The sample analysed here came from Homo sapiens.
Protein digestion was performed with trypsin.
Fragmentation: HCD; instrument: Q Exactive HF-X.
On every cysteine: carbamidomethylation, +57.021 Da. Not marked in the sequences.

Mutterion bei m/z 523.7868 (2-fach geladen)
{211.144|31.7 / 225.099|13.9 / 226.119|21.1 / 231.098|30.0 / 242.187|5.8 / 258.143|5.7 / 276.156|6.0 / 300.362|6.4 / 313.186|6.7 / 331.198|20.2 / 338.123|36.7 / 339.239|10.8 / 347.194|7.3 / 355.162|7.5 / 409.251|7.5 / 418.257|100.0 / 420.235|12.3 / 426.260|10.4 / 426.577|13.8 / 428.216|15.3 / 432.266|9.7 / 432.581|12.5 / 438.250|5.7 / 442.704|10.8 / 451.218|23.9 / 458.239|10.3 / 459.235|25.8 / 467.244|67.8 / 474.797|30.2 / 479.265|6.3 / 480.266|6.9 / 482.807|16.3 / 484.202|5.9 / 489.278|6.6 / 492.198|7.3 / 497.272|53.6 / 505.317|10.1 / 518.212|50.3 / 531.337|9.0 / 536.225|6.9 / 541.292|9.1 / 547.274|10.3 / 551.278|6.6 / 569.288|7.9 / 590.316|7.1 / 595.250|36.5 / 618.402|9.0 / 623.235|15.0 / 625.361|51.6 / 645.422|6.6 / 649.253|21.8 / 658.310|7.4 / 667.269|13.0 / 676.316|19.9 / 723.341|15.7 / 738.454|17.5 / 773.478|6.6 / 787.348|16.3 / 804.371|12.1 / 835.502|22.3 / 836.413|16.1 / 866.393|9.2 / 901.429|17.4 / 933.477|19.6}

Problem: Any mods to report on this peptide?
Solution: Yes. Modification(s): phosphorylation on S6.

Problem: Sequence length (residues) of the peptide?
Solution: Residue count: 9.

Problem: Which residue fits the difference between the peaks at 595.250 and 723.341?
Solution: Here the gap is 128.091, a match for lysine (K) with its residue mass of 128.095.

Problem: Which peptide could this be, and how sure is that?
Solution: IPLKPS[Phospho]PSK
Posterior probability: 0.90
Lower-ranked matches: IPLKPSPS[Phospho]K (0.10)

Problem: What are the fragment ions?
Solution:
y8-H3PO4++: 418.257
y8++: 467.244
y5-H3PO4: 497.272
y6-H3PO4: 625.361
y5: 595.250
b2: 211.144
p-H3PO4++: 474.797
y8-H3PO4: 835.502
y3: 331.198
y8: 933.477
y7-H3PO4: 738.454
y6: 723.341
int. PLK: 339.239
y8-H2O++: 458.239
b6-H3PO4: 618.402
y3-H2O: 313.186
int. LK: 242.187

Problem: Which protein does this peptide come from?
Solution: Phosphatidylinositol 4-phosphate 5-kinase type-1 alpha (PIP5K1A, Q99755), residues 453 to 461; the same sequence is also encoded elsewhere (other genes: 1).

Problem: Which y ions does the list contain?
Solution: y3, y5, y6 and y8.

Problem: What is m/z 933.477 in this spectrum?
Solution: The m/z 933.477 peak is y8, meaning the last 8 residues (PLKPSPSK), charge 1+.

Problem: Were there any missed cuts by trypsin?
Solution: It has none.